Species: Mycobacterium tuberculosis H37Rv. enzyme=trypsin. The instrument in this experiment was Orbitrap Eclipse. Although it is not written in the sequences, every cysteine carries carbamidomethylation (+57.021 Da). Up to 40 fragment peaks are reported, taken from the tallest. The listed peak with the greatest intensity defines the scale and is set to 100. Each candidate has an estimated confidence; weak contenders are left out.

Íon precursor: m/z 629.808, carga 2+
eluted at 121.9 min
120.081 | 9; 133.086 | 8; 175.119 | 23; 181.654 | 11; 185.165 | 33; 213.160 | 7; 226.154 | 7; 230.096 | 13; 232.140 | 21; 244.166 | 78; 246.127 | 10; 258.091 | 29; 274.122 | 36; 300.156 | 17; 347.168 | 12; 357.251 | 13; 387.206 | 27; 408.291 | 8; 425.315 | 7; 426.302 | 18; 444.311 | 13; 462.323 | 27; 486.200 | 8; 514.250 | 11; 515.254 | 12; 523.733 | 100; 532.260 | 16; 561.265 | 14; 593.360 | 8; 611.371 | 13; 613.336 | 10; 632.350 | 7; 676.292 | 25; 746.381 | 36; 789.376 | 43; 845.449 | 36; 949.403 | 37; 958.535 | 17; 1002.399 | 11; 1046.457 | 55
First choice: VIPCLDVDDGR
Est. probability: 99%
Theoretical neutral mass: 1257.6023 Da
Share of listed intensity explained: 52%
Bonds covered: 8 of 10
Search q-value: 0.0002
Source protein: Imidazole glycerol phosphate synthase subunit HisF (hisF, P9WMM3)
Measured neutral mass: 1257.601 Da
Peak identities: {"y1": 175.119, "a2": 185.165, "b2": 213.160, "int. PC-CO": 230.096, "y2": 232.140, "int. CL-CO": 246.127, "int. PC": 258.091, "int. CL": 274.122, "y3": 347.168, "int. PCLD": 486.200, "y9++": 523.733, "y5": 561.265, "y6": 676.292, "y7": 789.376, "y8": 949.403, "y9": 1046.457}